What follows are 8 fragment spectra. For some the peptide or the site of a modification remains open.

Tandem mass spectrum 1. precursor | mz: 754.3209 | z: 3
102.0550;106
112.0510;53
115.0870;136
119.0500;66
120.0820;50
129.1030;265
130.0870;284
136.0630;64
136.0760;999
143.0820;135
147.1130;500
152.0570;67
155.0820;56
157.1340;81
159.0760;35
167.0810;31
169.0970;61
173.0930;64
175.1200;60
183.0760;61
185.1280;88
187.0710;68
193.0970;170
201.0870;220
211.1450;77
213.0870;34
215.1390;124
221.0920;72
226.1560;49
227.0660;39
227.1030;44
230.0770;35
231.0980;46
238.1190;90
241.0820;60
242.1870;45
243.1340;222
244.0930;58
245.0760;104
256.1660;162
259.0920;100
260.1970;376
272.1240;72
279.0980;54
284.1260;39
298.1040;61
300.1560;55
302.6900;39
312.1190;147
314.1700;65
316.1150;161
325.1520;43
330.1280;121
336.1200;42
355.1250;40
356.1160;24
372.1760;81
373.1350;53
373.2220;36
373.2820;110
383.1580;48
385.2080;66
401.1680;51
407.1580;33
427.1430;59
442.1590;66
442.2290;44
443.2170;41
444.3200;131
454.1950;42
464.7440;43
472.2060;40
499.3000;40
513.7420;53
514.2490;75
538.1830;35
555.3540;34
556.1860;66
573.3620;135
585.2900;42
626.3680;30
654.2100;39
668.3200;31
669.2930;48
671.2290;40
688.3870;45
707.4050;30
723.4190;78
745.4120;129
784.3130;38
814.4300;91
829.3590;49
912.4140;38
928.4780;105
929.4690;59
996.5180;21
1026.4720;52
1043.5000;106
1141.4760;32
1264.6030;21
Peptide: AAIEEAEDAGYDNS[+79.9663]GDEAIIK
Confidence in the match: 0.99
Precursor error: -0.5 ppm
Explained intensity: 76%
Measured neutral mass: 2259.941 Da
Peak identities:
imm. E: 102.0550
a2: 115.0870
y1-H2O: 129.1030
y1-NH3: 130.0870
imm. Y: 136.0760
b2: 143.0820
y1: 147.1130
int. AI-CO: 157.1340
int. DA-CO: 159.0760
int. EA-CO: 173.0930
int. EA-H2O: 183.0760
int. AI: 185.1280
int. DA: 187.0710
int. GY-CO: 193.0970
int. EA: 201.0870
int. IE-CO: 215.1390
int. GY: 221.0920
int. ED-H2O: 227.0660
int. DN: 230.0770
int. EE-CO: 231.0980
int. EE-H2O: 241.0820
y2-H2O: 242.1870
int. IE: 243.1340
int. DAG: 244.0930
int. ED: 245.0760
b3: 256.1660
int. EE: 259.0920
y2: 260.1970
int. YD: 279.0980
int. AED-H2O: 298.1040
int. EEA-H2O: 312.1190
int. AIE: 314.1700
int. AED: 316.1150
int. EEA: 330.1280
int. GYD: 336.1200
int. IEE: 372.1760
int. EDAG: 373.1350
y3: 373.2820
b4: 385.2080
int. DAGY: 407.1580
int. AIEE: 443.2170
y4: 444.3200
y9-H3PO4(2+): 464.7440
b5: 514.2490
y5-H2O: 555.3540
y5: 573.3620
b6: 585.2900
y6: 688.3870
y7: 745.4120
y8-H3PO4: 814.4300
b8: 829.3590
y8: 912.4140
y9-H3PO4: 928.4780
y10-H3PO4: 1043.5000
y10: 1141.4760

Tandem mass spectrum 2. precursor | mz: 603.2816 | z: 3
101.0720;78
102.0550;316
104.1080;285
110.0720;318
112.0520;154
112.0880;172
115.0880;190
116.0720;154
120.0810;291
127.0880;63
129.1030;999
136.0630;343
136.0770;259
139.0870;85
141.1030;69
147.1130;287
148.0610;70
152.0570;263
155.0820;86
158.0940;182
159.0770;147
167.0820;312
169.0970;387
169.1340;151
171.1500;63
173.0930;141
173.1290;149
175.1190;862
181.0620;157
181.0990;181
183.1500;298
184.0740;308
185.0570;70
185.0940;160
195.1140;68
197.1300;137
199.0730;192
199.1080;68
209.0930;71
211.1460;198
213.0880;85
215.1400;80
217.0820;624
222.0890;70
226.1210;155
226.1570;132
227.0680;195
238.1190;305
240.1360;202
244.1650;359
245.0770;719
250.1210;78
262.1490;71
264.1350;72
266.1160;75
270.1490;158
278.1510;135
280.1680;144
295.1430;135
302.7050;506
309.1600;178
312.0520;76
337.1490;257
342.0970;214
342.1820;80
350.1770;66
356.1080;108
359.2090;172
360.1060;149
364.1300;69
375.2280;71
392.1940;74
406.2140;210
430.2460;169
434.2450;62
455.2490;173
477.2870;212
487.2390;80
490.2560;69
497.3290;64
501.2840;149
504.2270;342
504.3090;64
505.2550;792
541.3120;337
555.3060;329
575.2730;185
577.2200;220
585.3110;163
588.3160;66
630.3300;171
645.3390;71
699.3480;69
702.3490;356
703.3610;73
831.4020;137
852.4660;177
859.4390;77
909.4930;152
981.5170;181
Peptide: SRS[+79.9663]PSPLTAEGGSAAPSR
Confidence in the match: 0.45
Could also be: SRSPS[+79.9663]PLTAEGGSAAPSR [0.25]; S[+79.9663]RSPSPLTAEGGSAAPSR [0.15]
Measured neutral mass: 1806.823 Da
Peak identities for the first candidate:
imm. E: 102.0550
imm. R-NH3: 112.0880
y1-NH3: 158.0940
y1: 175.1190
y2: 262.1490
y3-NH3: 342.1820
y3: 359.2090
y4: 430.2460
y5: 501.2840
b5-H2O: 577.2200
y6: 588.3160
y7: 645.3390
y15(2+): 699.3480
y8: 702.3490
y9: 831.4020

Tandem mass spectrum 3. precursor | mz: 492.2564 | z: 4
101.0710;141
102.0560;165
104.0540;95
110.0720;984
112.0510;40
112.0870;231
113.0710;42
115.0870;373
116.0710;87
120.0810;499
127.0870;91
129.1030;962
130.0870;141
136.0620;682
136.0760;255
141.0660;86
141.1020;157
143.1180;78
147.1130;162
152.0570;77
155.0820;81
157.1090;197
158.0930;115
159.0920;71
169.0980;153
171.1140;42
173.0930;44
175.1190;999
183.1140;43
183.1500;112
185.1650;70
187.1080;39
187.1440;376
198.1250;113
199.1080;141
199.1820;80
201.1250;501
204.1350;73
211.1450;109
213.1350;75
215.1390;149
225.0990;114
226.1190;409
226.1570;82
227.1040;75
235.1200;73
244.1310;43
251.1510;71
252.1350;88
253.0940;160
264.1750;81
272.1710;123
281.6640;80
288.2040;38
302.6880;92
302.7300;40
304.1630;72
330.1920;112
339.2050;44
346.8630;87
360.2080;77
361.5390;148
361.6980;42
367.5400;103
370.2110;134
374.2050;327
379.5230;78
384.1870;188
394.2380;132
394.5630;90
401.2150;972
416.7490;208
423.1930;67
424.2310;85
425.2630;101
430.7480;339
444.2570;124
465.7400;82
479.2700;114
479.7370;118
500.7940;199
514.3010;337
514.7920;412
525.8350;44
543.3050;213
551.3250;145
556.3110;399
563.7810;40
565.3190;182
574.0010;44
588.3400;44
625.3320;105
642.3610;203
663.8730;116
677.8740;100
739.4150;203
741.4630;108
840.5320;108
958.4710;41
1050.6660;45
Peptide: RHVS[+79.9663]REIPATPQIPER
Confidence in the match: 0.99
Precursor error: +1.0 ppm
Explained intensity: 39%
Measured neutral mass: 1964.996 Da
Peak identities:
imm. Q: 101.0710
imm. E: 102.0560
imm. H: 110.0720
imm. R-NH3: 112.0870
y1-H2O: 157.1090
y1-NH3: 158.0930
y1: 175.1190
y2: 304.1630
int. PQI: 339.2050
y6-NH3(2+): 361.6980
y6(2+): 370.2110
b6-H3PO4(2+): 374.2050
y3-NH3: 384.1870
y3: 401.2150
b6(2+): 423.1930
b7-H3PO4(2+): 430.7480
b8-H3PO4(2+): 479.2700
b7(2+): 479.7370
y4: 514.3010
b9-H3PO4(2+): 514.7920
b9(2+): 563.7810
b10-H3PO4(2+): 565.3190
y5-NH3: 625.3320
y5: 642.3610
b12-H3PO4(2+): 677.8740
y6: 739.4150
b7: 958.4710

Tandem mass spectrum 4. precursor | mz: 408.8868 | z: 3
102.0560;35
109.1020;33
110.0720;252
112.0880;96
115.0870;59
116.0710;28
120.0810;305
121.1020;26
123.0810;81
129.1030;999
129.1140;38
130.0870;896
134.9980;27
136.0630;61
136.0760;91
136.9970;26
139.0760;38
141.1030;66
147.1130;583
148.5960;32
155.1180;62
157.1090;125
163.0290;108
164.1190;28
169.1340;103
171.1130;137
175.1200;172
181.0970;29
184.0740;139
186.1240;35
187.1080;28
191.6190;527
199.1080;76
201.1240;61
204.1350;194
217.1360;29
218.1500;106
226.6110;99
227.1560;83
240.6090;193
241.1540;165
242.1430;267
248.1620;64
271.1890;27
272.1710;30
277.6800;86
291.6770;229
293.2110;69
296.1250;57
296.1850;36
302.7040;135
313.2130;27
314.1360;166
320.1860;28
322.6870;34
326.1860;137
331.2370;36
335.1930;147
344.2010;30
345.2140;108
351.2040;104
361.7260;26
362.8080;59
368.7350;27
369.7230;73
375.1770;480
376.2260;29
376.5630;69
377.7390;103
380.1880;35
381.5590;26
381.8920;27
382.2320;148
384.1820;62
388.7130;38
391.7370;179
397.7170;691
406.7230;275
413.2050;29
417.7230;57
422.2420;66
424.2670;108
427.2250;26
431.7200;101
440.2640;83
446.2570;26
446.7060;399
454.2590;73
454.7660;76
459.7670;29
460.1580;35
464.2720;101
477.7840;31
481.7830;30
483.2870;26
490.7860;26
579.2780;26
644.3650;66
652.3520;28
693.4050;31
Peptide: RRTS[+79.9663]VSLPTK
Confidence in the match: 0.65
Could also be: RRT[+79.9663]SVSLPTK [0.25]
Measured neutral mass: 1223.639 Da
Peak identities for the first candidate:
imm. R-NH3: 112.0880
y2-NH3(2+): 116.0710
y1-H2O: 129.1030
a1: 129.1140
y1-NH3: 130.0870
y1: 147.1130
b2-NH3(2+): 148.5960
b2(2+): 157.1090
b4-H3PO4(2+): 242.1430
y2: 248.1620
b5-H3PO4(2+): 291.6770
b2-NH3: 296.1850
b2: 313.2130
b6-H3PO4(2+): 335.1930
y3: 345.2140
b6-H2O(2+): 375.1770
precursor-H3PO4(3+): 376.2260
b6(2+): 384.1820
b7-H3PO4(2+): 391.7370
b7-H2O(2+): 431.7200
b8-H3PO4(2+): 440.2640
b9-H3PO4(2+): 490.7860

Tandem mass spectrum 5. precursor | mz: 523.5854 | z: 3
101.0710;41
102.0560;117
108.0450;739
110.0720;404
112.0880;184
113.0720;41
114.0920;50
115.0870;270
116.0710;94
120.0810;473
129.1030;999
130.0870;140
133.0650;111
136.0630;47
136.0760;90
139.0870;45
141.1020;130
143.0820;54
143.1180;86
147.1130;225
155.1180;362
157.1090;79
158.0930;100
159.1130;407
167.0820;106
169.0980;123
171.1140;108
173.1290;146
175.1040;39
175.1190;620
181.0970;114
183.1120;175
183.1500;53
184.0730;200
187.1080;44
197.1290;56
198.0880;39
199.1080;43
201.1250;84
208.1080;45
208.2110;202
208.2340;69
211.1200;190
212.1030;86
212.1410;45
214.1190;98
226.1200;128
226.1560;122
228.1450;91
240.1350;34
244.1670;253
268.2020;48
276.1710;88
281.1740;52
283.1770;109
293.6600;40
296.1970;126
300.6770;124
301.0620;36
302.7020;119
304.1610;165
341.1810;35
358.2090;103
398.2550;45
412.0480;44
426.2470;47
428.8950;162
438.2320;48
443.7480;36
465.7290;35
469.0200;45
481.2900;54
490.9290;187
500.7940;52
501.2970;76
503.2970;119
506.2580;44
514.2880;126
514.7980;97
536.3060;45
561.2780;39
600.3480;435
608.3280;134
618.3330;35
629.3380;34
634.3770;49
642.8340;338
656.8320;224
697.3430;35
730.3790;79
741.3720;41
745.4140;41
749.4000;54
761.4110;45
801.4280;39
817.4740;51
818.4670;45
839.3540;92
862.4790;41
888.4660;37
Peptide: SVS[+79.9663]GSGKRPTVEER
Confidence in the match: 0.90
Could also be: S[+79.9663]VSGSGKRPTVEER [0.10]
Precursor error: -0.8 ppm
Explained intensity: 21%
Measured neutral mass: 1567.734 Da
Peak identities for the first candidate:
imm. E: 102.0560
imm. R-NH3: 112.0880
y1-H2O: 157.1090
y1-NH3: 158.0930
a2: 159.1130
b2-H2O: 169.0980
y1: 175.1190
b2: 187.1080
y2: 304.1610
y7(2+): 443.7480
precursor-H3PO4(3+): 490.9290
y9(2+): 536.3060
y11(2+): 608.3280
y12-H3PO4(2+): 642.8340
y6: 730.3790
y13(2+): 741.3720

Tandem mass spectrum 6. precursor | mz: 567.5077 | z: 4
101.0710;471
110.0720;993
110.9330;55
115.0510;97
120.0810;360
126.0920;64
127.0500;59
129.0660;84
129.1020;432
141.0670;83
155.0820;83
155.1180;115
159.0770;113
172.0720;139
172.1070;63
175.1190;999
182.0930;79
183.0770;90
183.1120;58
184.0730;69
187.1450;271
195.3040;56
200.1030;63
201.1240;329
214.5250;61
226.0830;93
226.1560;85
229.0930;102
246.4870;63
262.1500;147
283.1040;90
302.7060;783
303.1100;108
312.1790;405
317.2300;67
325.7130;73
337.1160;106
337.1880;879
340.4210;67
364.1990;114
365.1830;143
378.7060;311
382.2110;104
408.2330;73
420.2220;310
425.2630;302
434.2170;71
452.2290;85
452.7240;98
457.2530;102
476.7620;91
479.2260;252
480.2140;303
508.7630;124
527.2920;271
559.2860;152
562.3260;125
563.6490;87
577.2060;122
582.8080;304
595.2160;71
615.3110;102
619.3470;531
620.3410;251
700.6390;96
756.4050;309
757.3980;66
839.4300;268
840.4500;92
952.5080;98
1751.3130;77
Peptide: QAS[+79.9663]LDAGGNQQTIM[+15.9949]HGHIHR
Confidence in the match: 0.99
Precursor error: -2.0 ppm
Explained intensity: 44%
Measured neutral mass: 2266.002 Da
Peak identities:
a1: 101.0710
imm. H: 110.0720
a2: 172.1070
y1: 175.1190
b2-H2O: 182.0930
b2-NH3: 183.0770
b2: 200.1030
int. GGN: 229.0930
y2: 312.1790
y6(2+): 378.7060
b4-H3PO4: 382.2110
y3-NH3: 408.2330
y7-CH4SO(2+): 420.2220
y3: 425.2630
y7(2+): 452.2290
y8(2+): 508.7630
y9-CH4SO(2+): 527.2920
y9(2+): 559.2860
y4: 562.3260
b5-H2O: 577.2060
b5: 595.2160
y5: 619.3470
y6: 756.4050

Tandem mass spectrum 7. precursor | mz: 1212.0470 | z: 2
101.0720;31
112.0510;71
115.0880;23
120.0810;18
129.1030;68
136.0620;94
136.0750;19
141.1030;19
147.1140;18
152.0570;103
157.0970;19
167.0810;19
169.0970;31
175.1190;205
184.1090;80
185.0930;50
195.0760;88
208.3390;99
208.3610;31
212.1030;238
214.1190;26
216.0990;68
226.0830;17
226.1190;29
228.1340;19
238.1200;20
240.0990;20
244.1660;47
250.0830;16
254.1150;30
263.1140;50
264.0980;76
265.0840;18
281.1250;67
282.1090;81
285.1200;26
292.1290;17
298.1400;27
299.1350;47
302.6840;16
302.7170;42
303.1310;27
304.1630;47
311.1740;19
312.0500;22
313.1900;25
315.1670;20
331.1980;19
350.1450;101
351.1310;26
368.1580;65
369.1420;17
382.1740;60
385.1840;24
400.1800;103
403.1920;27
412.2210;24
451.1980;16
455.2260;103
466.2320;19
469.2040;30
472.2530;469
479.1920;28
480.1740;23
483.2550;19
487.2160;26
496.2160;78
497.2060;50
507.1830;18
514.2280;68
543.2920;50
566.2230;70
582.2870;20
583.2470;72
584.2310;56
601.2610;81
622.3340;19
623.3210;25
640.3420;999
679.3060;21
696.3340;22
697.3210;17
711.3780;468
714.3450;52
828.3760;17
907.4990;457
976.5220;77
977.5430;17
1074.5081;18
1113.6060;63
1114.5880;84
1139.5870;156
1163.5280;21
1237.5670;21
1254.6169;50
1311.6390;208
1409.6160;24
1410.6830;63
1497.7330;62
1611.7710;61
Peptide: NPSSQSLNSVGDYS[+79.9663]PVAPAPAER
Confidence in the match: 0.99
Precursor error: -0.3 ppm
Explained intensity: 75%
Measured neutral mass: 2422.079 Da
Peak identities:
imm. Q: 101.0720
int. VG-CO: 129.1030
imm. Y: 136.0750
int. AP-CO: 141.1030
int. VG: 157.0970
int. PS-H2O: 167.0810
int. AP: 169.0970
y1: 175.1190
a2: 184.1090
int. PS: 185.0930
b2-NH3: 195.0760
b2: 212.1030
int. SQ: 216.0990
int. LN: 228.1340
b3-H2O: 281.1250
b3-NH3: 282.1090
int. SSQ-H2O: 285.1200
int. PAE: 298.1400
b3: 299.1350
int. SSQ: 303.1310
y2: 304.1630
int. SLN: 315.1670
b4-H2O: 368.1580
b4-NH3: 369.1420
y4-NH3: 455.2260
int. PAPAE: 466.2320
y4: 472.2530
int. PSSQS: 487.2160
b5-H2O: 496.2160
b5-NH3: 497.2060
b5: 514.2280
y5: 543.2920
b6-H2O: 583.2470
b6-NH3: 584.2310
b6: 601.2610
y6-H2O: 622.3340
y6-NH3: 623.3210
y6: 640.3420
b7-H2O: 696.3340
b7-NH3: 697.3210
y7: 711.3780
b7: 714.3450
b8: 828.3760
y9: 907.4990
y10-H3PO4: 976.5220
y10: 1074.5081
y11-H3PO4: 1139.5870
y11: 1237.5670
y12-H3PO4: 1254.6169
y13-H3PO4: 1311.6390
y13: 1409.6160
y14-H3PO4: 1410.6830
y15-H3PO4: 1497.7330
y16-H3PO4: 1611.7710

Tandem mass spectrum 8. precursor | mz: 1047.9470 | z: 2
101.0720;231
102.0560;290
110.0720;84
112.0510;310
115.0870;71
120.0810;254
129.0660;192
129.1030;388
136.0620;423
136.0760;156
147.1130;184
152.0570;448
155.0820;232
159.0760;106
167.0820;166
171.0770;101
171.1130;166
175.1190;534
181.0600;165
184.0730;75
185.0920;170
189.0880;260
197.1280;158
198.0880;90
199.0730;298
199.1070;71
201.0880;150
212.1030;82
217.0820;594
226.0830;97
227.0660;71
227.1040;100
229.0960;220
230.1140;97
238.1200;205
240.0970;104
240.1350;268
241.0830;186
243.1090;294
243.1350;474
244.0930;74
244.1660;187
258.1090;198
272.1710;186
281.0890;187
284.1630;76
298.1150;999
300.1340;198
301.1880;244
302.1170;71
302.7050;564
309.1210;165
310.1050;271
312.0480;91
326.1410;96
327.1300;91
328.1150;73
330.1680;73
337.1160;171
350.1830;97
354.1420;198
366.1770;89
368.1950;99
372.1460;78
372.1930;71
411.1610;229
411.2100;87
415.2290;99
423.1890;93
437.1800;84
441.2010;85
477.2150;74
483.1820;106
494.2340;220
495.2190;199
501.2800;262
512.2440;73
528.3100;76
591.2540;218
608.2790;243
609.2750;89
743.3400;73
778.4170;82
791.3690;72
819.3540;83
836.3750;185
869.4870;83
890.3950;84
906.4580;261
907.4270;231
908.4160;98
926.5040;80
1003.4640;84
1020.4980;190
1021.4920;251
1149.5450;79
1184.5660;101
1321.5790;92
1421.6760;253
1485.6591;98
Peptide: NNSIT[+79.9663]PGM[+15.9949]YDGASYLNGPK
Confidence in the match: 0.70
Could also be: NNS[+79.9663]ITPGM[+15.9949]YDGASYLNGPK [0.25]
Measured neutral mass: 2093.879 Da
Peak identities for the first candidate:
y1-H2O: 129.1030
imm. Y: 136.0760
y1: 147.1130
b2: 229.0960
y2: 244.1660
y3-NH3: 284.1630
b3-H2O: 298.1150
y3: 301.1880
y4: 415.2290
b5-H3PO4: 512.2440
y5: 528.3100
y14(2+): 743.3400
y7: 778.4170
y16(2+): 890.3950
y9: 906.4580
y10: 1021.4920
y11: 1184.5660
y14-CH4SO: 1421.6760
y14: 1485.6591

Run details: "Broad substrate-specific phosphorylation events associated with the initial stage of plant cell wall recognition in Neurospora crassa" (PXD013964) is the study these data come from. This one is from Neurospora crassa. The proteins underwent trypsin digestion. Instrument for these spectra: Q Exactive.